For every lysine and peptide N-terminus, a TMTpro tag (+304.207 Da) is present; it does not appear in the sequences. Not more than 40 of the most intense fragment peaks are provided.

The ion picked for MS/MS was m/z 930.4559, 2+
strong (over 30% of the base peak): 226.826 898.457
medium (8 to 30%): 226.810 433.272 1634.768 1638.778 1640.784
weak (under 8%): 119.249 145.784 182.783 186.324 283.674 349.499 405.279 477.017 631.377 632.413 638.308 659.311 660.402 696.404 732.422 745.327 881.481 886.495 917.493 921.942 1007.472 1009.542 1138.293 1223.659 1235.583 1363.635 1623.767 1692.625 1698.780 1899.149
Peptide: QQVEGASAM[Oxidation]GQMFR
Posterior probability: 0.85
Modified residues: oxidation on M9
Precursor mass error: -1.0 ppm
Backbone bonds with an ion: 4 of 13
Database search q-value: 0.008
Fragment annotation: 638.31 y5, 433.27 b1, 660.40 b3, 917.49 b6, 1007.47 y10-CH4SO, 1235.58 y12-CH4SO, 1363.64 y13-CH4SO, 405.28 a1, 632.41 a3, 898.46 prec-CH4SO 2+, 921.94 prec-NH3 2+

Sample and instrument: The proteins underwent trypsin digestion. Acquired on Orbitrap Fusion Lumos.